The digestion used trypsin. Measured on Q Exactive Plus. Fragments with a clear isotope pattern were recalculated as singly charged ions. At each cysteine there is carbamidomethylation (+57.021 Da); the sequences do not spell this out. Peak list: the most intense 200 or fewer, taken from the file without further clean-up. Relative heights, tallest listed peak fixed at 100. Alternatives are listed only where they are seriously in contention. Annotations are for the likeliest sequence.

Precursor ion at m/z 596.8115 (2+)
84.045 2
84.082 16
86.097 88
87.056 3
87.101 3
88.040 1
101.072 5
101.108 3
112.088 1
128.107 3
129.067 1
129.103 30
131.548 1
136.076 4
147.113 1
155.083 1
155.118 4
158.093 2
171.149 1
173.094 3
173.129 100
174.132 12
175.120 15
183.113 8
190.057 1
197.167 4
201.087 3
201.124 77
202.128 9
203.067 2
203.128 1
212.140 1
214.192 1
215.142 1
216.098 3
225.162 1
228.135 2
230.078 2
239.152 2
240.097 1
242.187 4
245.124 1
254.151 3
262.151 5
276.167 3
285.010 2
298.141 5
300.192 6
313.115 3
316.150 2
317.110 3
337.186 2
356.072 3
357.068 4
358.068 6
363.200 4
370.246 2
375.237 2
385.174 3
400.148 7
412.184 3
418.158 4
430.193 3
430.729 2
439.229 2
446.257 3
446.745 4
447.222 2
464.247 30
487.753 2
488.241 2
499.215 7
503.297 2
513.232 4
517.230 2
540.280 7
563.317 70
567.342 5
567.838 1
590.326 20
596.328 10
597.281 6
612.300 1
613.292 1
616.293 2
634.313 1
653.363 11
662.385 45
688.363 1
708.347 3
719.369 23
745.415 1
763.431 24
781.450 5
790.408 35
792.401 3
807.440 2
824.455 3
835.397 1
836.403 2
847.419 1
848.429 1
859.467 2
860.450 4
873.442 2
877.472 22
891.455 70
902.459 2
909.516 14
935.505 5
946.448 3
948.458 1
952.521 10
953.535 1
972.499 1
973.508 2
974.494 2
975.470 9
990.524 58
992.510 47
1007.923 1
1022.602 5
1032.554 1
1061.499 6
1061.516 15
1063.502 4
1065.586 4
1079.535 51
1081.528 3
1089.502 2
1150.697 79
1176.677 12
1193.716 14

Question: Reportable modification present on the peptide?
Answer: No modification to report.

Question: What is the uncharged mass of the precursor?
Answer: (m/z − 1.00728) × 2 = 1191.608 Da.

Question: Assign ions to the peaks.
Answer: 86.097 immonium L/I, 87.056 immonium N, 87.101 immonium L/I isotope, 88.040 immonium D, 112.088 immonium R-NH3, 158.093 y1-NH3, 173.129 a2, 174.132 a2 isotope, 175.120 y1, 183.113 b2-H2O, 201.124 b2, 202.128 b2 isotope, 203.067 internal-SD, 203.128 b2 2nd isotope, 216.098 internal-NT, 230.078 internal-DN, 245.124 y2-NH3, 262.151 y2, 298.141 b3-H2O, 300.192 internal-TVV, 316.150 b3, 317.110 internal-SDN, 363.200 y3, 412.184 b4-H2O, 418.158 internal-SDNT, 430.193 b4, 430.729 y8-NH3 2+, 447.222 y4-NH3, 464.247 y4, 487.753 y9-H2O 2+, 488.241 y9-NH3 2+, 513.232 b5-H2O, 563.317 y5, 612.300 b6-H2O, 662.385 y6, 745.415 y7-H2O, 763.431 y7, 859.467 y8-H2O, 860.450 y8-NH3, 877.472 y8, 974.494 y9-H2O, 975.470 y9-NH3, 992.510 y9, 1061.516 y10-H2O, 1079.535 y10

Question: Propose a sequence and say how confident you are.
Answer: ISDNTVVTTSR [99%]

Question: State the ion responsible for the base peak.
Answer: Ion: a2. m/z: 173.129. Corresponds to the first 2 residues (IS), charge 1+, minus CO.